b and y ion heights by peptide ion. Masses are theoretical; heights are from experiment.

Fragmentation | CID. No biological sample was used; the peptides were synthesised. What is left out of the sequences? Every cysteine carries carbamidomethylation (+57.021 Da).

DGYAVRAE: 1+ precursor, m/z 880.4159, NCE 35
336.1190 1.00 <b3+>
407.1561 2.00 <b4+>
662.3256 7.00 <b6+>
708.3675 1.00 <y6+>
733.3628 4.00 <b7+>
765.3890 100.00 <y7+>

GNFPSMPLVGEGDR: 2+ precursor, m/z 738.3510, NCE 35
319.1401 7.00 <b3+>
347.1674 4.00 <y3+>
476.2100 2.00 <y4+>
487.2422 1.00 <y9++>
503.2249 1.00 <b5+>
533.2314 28.00 <y5+>
579.2846 100.00 <y11++>
632.2998 8.00 <y6+>
634.2654 24.00 <b6+>
652.8188 52.98 <y12++>
709.8403 4.00 <y13++>
731.3181 1.00 <b7+>
745.3839 2.00 <y7+>
842.4366 74.02 <y8+>
844.4022 3.00 <b8+>
943.4706 14.00 <b9+>
973.4772 8.00 <y9+>
1000.4921 2.00 <b10+>
1060.5092 9.00 <y10+>
1129.5347 4.00 <b11+>
1157.5619 48.00 <y11+>
1301.5830 2.00 <b13+>

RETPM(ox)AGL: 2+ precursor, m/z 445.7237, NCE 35
132.1019 9.00 <y1+>
189.1234 26.00 <y2+>
242.6293 15.00 <b4++>
260.1605 31.01 <y3+>
286.1510 5.00 <b2+>
316.1471 5.00 <b5++>
351.6656 20.00 <b6++>
380.1763 100.00 <b7++>
387.1987 36.01 <b3+>
407.1959 3.00 <y4+>
504.2487 32.01 <y5+>
605.2963 3.00 <y6+>
631.2868 64.01 <b5+>
702.3239 46.00 <b6+>
759.3454 47.00 <b7+>

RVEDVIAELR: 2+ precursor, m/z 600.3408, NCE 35
175.1190 5.00 <y1+>
256.1768 2.00 <b2+>
288.2030 35.01 <y2+>
385.2194 11.00 <b3+>
392.2216 2.00 <b7++>
417.2456 2.00 <y3+>
488.2827 5.00 <y4+>
500.2463 100.00 <b4+>
700.4352 98.00 <y6+>
712.3988 15.00 <b6+>
783.4359 15.00 <b7+>
815.4622 18.01 <y7+>
912.4785 66.02 <b8+>
944.5048 9.00 <y8+>
1025.5626 20.00 <b9+>
1043.5731 14.00 <y9+>

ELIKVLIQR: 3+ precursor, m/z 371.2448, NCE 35
175.1190 7.14 <y1+>
208.6344 13.10 <y3++>
265.1765 5.95 <y4++>
303.1775 25.00 <y2+>
314.7107 4.76 <y5++>
348.7364 2.38 <b6++>
356.2180 2.38 <b3+>
378.7581 34.52 <y6++>
416.2616 100.00 <y3+>
435.3002 14.28 <y7++>
469.3077 10.71 <b8++>
529.3456 7.14 <y4+>

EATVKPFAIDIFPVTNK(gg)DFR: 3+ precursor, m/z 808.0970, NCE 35
322.1874 23.00 <y2+>
401.2031 2.00 <b4+>
437.2143 4.00 <y3+>
447.7250 2.00 <y6++>
529.2980 3.00 <b5+>
536.7873 18.99 <b10++>
545.7856 74.02 <y8++>
593.3293 12.00 <b11++>
619.3198 37.01 <y9++>
666.8635 2.00 <b12++>
675.8619 3.00 <y10++>
679.3522 4.00 <y4+>
715.3900 3.00 <b13++>
733.3754 3.00 <y11++>
773.4192 1.00 <b7+>
789.9174 3.00 <y12++>
793.3951 9.00 <y5+>
844.4564 3.00 <b8+>
872.4694 2.00 <b16++>
894.4428 21.00 <y6+>
947.4965 9.00 <y15++>
957.5404 5.00 <b9+>
993.5112 10.00 <y7+>
1011.5440 4.00 <y16++>
1061.0782 2.00 <y17++>
1072.5674 31.01 <b10+>
1090.5640 100.00 <y8+>
1124.5861 2.00 <b19++>
1185.6514 16.00 <b11+>
1237.6324 11.00 <y9+>
1332.7198 18.01 <b12+>

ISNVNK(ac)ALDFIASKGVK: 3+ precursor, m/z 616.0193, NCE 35
201.1234 5.00 <b2+>
303.2027 1.00 <y3+>
315.1663 3.00 <b3+>
414.2347 3.00 <b4+>
425.2633 4.00 <y8++>
482.7767 2.00 <y9++>
518.3297 2.00 <y5+>
528.2776 2.00 <b5+>
539.3188 2.00 <y10++>
572.8035 4.00 <b10++>
574.8373 7.00 <y11++>
589.3668 7.00 <y6+>
659.8901 8.00 <y12++>
698.3832 1.00 <b6+>
702.4509 3.00 <y7+>
708.3801 1.00 <b13++>
716.9116 38.99 <y13++>
766.4457 33.01 <y14++>
769.4203 1.00 <b7+>
823.4672 100.00 <y15++>
849.5193 7.00 <y8+>
850.4725 2.00 <b16++>
866.9832 77.98 <y16++>
964.5462 2.00 <y9+>
997.5313 2.00 <b9+>
1144.5997 1.00 <b10+>

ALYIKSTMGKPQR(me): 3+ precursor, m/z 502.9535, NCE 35
159.1002 2.25 <y2++>
185.1284 6.74 <b2+>
189.1346 7.86 <y1+>
207.6266 2.25 <y3++>
271.6741 2.25 <y4++>
295.1891 1.12 <b5++>
300.1848 2.25 <y5++>
317.1932 6.74 <y2+>
338.7050 3.37 <b6++>
348.1918 13.48 <b3+>
365.7051 4.49 <y6++>
389.2289 4.49 <b7++>
414.2459 40.46 <y3+>
416.2289 8.99 <y7++>
454.7491 8.99 <b8++>
459.7449 48.30 <y8++>
461.2758 8.99 <b4+>
483.2599 14.61 <b9++>
523.7924 42.68 <y9++>
542.3409 4.49 <y4+>
547.3074 3.37 <b10++>
580.3344 40.46 <y10++>
589.3708 3.37 <b5+>
595.8337 2.25 <b11++>
599.3624 8.99 <y5+>
659.8630 5.62 <b12++>
661.8661 100.00 <y11++>
676.4028 3.37 <b6+>
718.4081 3.37 <y12++>
730.4028 2.25 <y6+>
777.4505 5.62 <b7+>
831.4506 2.25 <y7+>
908.4910 2.25 <b8+>
918.4825 3.37 <y8+>
965.5125 2.25 <b9+>
1093.6074 2.25 <b10+>

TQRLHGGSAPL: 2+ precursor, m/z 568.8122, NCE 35
229.1547 50.00 <y2+>
230.1135 5.00 <b2+>
300.1918 5.00 <y3+>
375.7039 1.00 <b7++>
386.2146 4.00 <b3+>
387.2238 2.00 <y4+>
419.2199 8.00 <b8++>
444.2453 2.00 <y5+>
454.2591 26.00 <y9++>
499.2987 10.00 <b4+>
501.2667 7.00 <y6+>
503.2649 21.00 <b10++>
518.2883 2.00 <y10++>
636.3576 24.00 <b5+>
638.3256 11.00 <y7+>
693.3791 7.00 <b6+>
750.4006 4.00 <b7+>
751.4097 5.00 <y8+>
837.4326 9.00 <b8+>
907.5108 5.00 <y9+>
908.4697 100.00 <b9+>

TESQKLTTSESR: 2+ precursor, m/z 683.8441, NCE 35
231.0975 11.00 <b2+>
262.1510 34.01 <y2+>
318.1296 4.00 <b3+>
344.1872 6.00 <b6++>
391.1936 3.00 <y3+>
446.1881 8.00 <b4+>
461.2536 10.00 <y8++>
478.2256 14.00 <y4+>
525.2829 4.00 <y9++>
568.7990 93.02 <y10++>
574.2831 10.00 <b5+>
579.2733 27.00 <y5+>
633.3203 4.00 <y11++>
680.3210 3.00 <y6+>
788.4149 8.00 <b7+>
793.4050 100.00 <y7+>
889.4625 4.00 <b8+>
921.5000 40.99 <y8+>
976.4946 1.00 <b9+>
1049.5586 6.00 <y9+>
1105.5371 14.00 <b10+>
1136.5906 11.00 <y10+>
1192.5692 1.00 <b11+>

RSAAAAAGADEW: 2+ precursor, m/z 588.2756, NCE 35
205.0972 26.00 <y1+>
244.1404 2.00 <b2+>
315.1775 4.00 <b3+>
328.6774 3.00 <b8++>
334.1397 4.00 <y2+>
364.1959 6.00 <b9++>
386.2146 10.00 <b4+>
421.7094 10.00 <b10++>
449.1667 14.00 <y3+>
457.2518 30.00 <b5+>
486.2307 23.00 <b11++>
520.2038 13.00 <y4+>
528.2889 58.01 <b6+>
577.2253 40.99 <y5+>
599.3260 64.99 <b7+>
648.2624 39.99 <y6+>
656.3475 16.00 <b8+>
719.2995 24.00 <y7+>
727.3846 50.00 <b9+>
790.3366 8.00 <y8+>
842.4115 31.01 <b10+>
861.3737 3.00 <y9+>
971.4541 100.00 <b11+>
1019.4429 1.00 <y11+>

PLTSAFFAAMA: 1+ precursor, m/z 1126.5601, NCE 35
470.2609 2.00 <b5+>
617.3293 7.00 <b6+>
657.3065 3.00 <y6+>
728.3436 5.00 <y7+>
764.3978 18.99 <b7+>
835.4349 31.01 <b8+>
906.4720 98.00 <b9+>
916.4233 1.00 <y9+>
1037.5125 100.00 <b10+>